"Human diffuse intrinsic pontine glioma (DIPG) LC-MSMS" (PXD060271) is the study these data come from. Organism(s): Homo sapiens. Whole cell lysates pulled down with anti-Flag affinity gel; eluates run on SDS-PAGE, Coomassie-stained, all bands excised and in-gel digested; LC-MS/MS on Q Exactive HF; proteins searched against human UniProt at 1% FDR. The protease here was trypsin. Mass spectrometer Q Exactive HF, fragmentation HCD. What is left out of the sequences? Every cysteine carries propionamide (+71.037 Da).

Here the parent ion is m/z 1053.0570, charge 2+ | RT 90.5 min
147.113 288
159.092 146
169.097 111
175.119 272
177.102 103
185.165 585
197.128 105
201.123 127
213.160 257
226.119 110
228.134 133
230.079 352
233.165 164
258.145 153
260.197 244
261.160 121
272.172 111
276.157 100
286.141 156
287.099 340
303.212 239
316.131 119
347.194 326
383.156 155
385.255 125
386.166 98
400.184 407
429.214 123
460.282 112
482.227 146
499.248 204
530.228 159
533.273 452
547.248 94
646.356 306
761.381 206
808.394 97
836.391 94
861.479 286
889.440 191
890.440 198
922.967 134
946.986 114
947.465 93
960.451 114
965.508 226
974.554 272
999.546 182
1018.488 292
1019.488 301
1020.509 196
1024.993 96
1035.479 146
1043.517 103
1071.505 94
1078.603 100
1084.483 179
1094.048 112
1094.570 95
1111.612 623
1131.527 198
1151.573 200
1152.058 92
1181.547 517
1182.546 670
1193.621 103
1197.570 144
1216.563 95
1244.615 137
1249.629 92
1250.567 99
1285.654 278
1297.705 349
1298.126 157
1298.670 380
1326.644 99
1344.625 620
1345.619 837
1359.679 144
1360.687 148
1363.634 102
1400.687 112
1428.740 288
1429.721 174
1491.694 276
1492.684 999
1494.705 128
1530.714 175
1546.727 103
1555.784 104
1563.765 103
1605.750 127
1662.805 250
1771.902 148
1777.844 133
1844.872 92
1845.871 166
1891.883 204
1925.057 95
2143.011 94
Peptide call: FLSESLMWHISSQVAELK
Estimated probability: 0.90
PTMs: none
Chemical formula: C96H149N23O28S
Explained intensity: 19%
Bonds covered: 10 of 17
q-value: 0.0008
Species: Homo sapiens
Precursor neutral mass: 2104.099 Da
Explained peaks: {"y1": 147.113, "y2": 260.197, "y4": 460.282, "y8": 861.479, "y9": 974.554, "y10": 1111.612, "y11": 1297.705, "y12": 1428.740, "y16^2": 922.967, "b2": 261.160, "b7": 808.394, "b9": 1131.527, "b10": 1244.615, "b13": 1546.727, "b16": 1845.871, "y10-17": 1094.570, "b12-18": 1400.687, "a2": 233.165, "imm. W": 159.092}